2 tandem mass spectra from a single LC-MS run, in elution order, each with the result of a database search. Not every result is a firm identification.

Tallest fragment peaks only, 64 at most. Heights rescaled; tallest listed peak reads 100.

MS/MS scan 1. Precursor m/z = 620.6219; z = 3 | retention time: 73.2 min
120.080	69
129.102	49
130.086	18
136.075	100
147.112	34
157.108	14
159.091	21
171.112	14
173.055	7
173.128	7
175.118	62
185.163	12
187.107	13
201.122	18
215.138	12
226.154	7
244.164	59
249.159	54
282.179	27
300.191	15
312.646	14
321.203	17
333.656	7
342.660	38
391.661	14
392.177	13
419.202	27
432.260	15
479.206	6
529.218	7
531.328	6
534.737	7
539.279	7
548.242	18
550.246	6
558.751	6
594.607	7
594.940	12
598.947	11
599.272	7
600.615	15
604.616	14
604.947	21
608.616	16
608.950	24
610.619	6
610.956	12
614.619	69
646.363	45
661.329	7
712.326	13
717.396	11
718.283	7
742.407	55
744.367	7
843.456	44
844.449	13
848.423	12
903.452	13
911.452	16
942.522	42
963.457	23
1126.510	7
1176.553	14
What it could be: none found

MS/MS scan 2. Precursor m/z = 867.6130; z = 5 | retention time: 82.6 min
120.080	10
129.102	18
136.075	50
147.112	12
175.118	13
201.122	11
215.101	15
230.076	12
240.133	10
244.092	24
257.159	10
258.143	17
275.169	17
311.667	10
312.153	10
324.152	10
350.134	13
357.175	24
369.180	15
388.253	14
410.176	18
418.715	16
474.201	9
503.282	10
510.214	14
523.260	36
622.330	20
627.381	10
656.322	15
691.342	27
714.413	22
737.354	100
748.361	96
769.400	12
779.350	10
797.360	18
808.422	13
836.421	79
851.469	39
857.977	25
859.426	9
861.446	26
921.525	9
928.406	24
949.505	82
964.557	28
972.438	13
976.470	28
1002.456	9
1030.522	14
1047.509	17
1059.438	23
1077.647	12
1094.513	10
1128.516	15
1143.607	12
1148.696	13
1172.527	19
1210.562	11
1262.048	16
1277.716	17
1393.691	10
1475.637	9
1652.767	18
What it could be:
1. HSNALVDVLPPEADSSIMMLTSDQKPDVMYADIGGMDIQK with an M+2 precursor (fairly confident)
Modified residues: none | Formula: C185H299N47O64S4 | Bond coverage: 18 of 39 | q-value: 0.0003
Peak annotations: 737.354 b7, 748.361 y7, 949.505 b9, 836.421 b8, 136.075 immonium Y, 523.260 b5, 976.470 y9, 691.342 y6, 861.446 y8, 357.175 internal DIQ, 244.092 internal DQ, 622.330 b6, 1652.767 y15, 410.176 b4, 129.102 y1-18, 1047.509 y10, 258.143 y2-17, 275.169 y2, 418.715 b8(2+), 215.101 internal VD, 1128.516 y31(3+), 369.180 b7(2+), 510.214 internal PPEAD, 388.253 y3, 808.422 a8, 350.134 internal YAD, 147.112 y1, 1143.607 b11, 201.122 internal SI, 1210.562 y11, 503.282 y4, 324.152 internal PPE, 312.153 internal PDV, 311.667 b6(2+), 257.159 y2-18

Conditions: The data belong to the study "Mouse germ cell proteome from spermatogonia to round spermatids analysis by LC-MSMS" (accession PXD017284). The biological source of the sample is Mus musculus. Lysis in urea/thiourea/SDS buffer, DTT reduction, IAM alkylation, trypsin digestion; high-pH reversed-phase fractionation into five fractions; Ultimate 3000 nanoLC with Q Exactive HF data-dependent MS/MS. Cleaved with trypsin. Spectra were recorded on Q Exactive HF using HCD fragmentation.